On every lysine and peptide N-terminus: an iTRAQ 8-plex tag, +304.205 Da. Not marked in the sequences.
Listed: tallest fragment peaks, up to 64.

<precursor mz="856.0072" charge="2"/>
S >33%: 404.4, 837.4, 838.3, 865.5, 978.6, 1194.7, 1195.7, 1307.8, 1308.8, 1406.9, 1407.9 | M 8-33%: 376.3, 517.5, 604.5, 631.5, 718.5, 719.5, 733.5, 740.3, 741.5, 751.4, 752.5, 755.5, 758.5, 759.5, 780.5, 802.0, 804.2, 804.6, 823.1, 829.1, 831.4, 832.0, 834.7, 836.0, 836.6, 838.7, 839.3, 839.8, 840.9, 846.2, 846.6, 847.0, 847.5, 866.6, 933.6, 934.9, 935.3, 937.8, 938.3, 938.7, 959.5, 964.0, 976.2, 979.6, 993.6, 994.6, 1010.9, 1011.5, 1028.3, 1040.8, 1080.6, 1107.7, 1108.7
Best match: VLSEIFSPVLFR
Confidence: firm
Modifications: only the fixed ones
Matched intensity: 47%
Backbone bonds with an ion: 7 of 11
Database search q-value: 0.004
Interpreted peaks:
| m/z | ion |
|---|---|
| 376.3 | a1 |
| 404.4 | b1 |
| 517.5 | b2 |
| 604.5 | b3 |
| 631.5 | y5 |
| 718.5 | y6 |
| 719.5 | y6+i |
| 733.5 | b4 |
| 846.6 | b5 |
| 847.0 | parent-H2O^2 |
| 865.5 | y7 |
| 866.6 | y7+i |
| 978.6 | y8 |
| 979.6 | y8+i |
| 993.6 | b6 |
| 1080.6 | b7 |
| 1107.7 | y9 |
| 1108.7 | y9+i |
| 1194.7 | y10 |
| 1195.7 | y10+i |
| 1307.8 | y11 |
| 1308.8 | y11+i |

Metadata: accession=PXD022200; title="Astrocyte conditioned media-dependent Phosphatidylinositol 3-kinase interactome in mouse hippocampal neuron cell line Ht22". The sample derives from Mus musculus. Light formalin crosslinking, p85 PI3K immunoprecipitation, urea denaturation, TCEP/4-vinylpyridine, trypsin digest, iTRAQ 8plex, pooled; C18 pH 2 cleanup plus high-pH RP fractions; 260-min nano-LC C18, Orbitrap Fusion SPS-MS3 reporter quantification. Recorded for this sample: strain: Ht22; material: cells; extract: PI3K p85 immunoprecipitate; mixed channels: astrocyte conditioned media x3, cell-free media x3, blocking-peptide negative control. Digest: trypsin. Setup: Orbitrap Fusion, CID. Fragment m/z values are accurate only to about 0.5.